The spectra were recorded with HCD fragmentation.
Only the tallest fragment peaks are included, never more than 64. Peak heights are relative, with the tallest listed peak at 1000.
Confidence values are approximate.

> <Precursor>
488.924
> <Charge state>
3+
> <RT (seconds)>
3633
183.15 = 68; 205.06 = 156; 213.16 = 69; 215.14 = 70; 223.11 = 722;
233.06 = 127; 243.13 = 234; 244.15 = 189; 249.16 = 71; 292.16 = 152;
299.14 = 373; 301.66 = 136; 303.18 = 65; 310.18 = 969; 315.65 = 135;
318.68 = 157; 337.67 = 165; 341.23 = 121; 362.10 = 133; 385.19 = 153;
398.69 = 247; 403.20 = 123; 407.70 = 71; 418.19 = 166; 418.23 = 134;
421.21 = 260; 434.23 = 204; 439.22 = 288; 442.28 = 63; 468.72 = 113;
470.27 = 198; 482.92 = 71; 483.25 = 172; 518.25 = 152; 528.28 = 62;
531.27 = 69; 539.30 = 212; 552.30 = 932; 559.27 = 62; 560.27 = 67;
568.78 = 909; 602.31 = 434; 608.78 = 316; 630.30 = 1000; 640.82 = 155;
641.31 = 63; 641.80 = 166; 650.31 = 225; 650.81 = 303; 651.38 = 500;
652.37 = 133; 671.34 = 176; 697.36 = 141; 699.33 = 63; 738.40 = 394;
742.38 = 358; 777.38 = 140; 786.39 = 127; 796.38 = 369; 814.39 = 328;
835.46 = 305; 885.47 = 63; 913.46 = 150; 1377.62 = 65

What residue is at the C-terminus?
K, lysine.

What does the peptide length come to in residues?
Length: 12 residues.

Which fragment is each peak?
213.16 int VL, 215.14 int LE-28, 243.13 int LE, 292.16 y2-18, 310.18 y2, 315.65 b5^2, 341.23 b3, 398.69 b7-18^2, 407.70 b7^2, 418.23 y7^2, 421.21 y3-18, 439.22 y3, 442.28 a4, 470.27 b4, 482.92 precursor-18^3, 483.25 precursor-17^3, 552.30 y4, 559.27 int LREC[+57.0215], 602.31 a5, 630.30 b5, 640.82 y10^2, 697.36 y11^2, 738.40 y6, 786.39 a7, 796.38 b7-18, 814.39 b7, 835.46 y7, 885.47 a8, 913.46 b8

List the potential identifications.
- ALREC[+57.0215]PSVLEYK: confident

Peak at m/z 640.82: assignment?
It is y10^2 at m/z 640.82: the last 10 residues (RECPSVLEYK), charge 2+.